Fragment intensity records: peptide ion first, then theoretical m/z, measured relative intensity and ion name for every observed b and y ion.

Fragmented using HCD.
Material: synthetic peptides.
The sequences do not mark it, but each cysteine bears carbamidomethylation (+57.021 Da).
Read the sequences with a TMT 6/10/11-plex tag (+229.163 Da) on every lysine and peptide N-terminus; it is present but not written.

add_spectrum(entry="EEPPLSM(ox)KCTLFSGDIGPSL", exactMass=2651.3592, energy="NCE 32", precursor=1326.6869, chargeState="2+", mzs=np.array([488.255,1084.044,359.213,1140.586,316.187,373.208,880.970,585.308,954.504,795.445,882.477,998.020,1083.063,486.292,824.428,745.373]), intensities=np.array([1000,690,290,250,230,190,130,110,110,100,100,90,80,70,70,40]), annotation=["b2","b15++","b1","b16++","y3","y4","b11++","b3","b12++","b5","b6","b13++","y18++","y5","b10++","y8"])

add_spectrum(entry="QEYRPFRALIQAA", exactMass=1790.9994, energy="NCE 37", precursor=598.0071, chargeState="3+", mzs=np.array([653.375,487.271,403.722,986.578,161.092,358.229,752.435,120.081,650.335,816.465,695.893,289.151,603.833,525.782,571.843,717.896,639.351]), intensities=np.array([1000,920,410,300,220,220,130,120,100,90,70,40,40,30,30,30,20]), annotation=["y11++","b2","b4++","y9","y2","b1","b10++","imm(F)","b3","b11++","b9++","y3","b7++","b6++","y10++","y12++","b8++"])

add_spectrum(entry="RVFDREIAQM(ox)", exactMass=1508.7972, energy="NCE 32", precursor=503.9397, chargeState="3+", mzs=np.array([672.883,608.854,166.053,374.221,516.793,573.335,452.272,747.435,763.377,193.639]), intensities=np.array([1000,759,646,481,329,266,152,139,139,76]), annotation=["b9++","b8++","y1","b4++","b6++","b7++","b5++","b4","y6","b1++"])

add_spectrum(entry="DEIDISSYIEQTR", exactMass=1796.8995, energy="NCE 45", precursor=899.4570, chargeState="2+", mzs=np.array([702.351,345.197,474.240,175.119,1096.563,587.324,404.225,815.435,902.467,983.479,276.167,989.499,533.268,1152.562,646.352,809.415,1211.590,1324.674]), intensities=np.array([1000,670,580,470,250,230,220,140,130,100,90,90,80,50,40,40,40,40]), annotation=["b4","b1","b2","y1","y9","b3","y3","b5","b6","y8","y2","b7","y4","b8","y5","y6","y10","y11"])

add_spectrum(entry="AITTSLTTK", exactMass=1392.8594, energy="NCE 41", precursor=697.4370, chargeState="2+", mzs=np.array([301.207,414.291,578.371,376.276,703.419,477.323,980.583,515.339,778.487,616.387,879.535,816.503,691.455,917.551,1093.667,1018.598]), intensities=np.array([1000,540,400,390,370,300,300,280,240,200,200,180,160,150,140,40]), annotation=["b1","b2","y3","y1","b5","y2","y7","b3","y5","b4","y6","b6","y4","b7","y8","b8"])

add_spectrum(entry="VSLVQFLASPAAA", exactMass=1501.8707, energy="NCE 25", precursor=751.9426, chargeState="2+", mzs=np.array([329.182,1174.703,1087.671,416.214,1016.634,903.550,756.482,232.129,487.251,628.423,161.092]), intensities=np.array([1000,670,420,250,250,240,230,40,40,40,20]), annotation=["y4","b9","b8","y5","b7","b6","b5","y3","y6","b4","y2"])